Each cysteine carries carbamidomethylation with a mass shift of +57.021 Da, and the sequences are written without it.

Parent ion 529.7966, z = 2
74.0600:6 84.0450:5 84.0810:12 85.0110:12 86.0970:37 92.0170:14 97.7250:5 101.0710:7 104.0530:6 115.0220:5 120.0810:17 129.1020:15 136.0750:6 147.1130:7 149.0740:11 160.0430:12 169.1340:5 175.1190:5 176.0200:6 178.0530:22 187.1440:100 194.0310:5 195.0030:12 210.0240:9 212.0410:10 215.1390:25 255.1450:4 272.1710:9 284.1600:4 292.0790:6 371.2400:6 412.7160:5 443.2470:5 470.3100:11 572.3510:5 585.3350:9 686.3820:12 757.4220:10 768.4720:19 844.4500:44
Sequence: TLSATDVVPR
How sure: 99%
Other contenders: n/a
Calculated monoisotopic mass: 1057.5768 Da | Precursor mass error: +1.8 ppm | Matched intensity: 54% | Neutral mass: 1057.579 Da | Order not shown by the fragments: T1-L2
Marked peaks:
mz,ion
187.14,a2
844.45,y8
86.10,Imm-L/I
215.14,b2
686.38,y6
470.31,y4
757.42,y7
585.34,y5
272.17,y2
371.24,y3
74.06,a1
175.12,y1
255.15,y2-NH3
284.16,b3-H2O

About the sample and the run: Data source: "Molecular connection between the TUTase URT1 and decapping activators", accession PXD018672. The sample originates from Arabidopsis thaliana. Enzyme used for proteolysis: trypsin.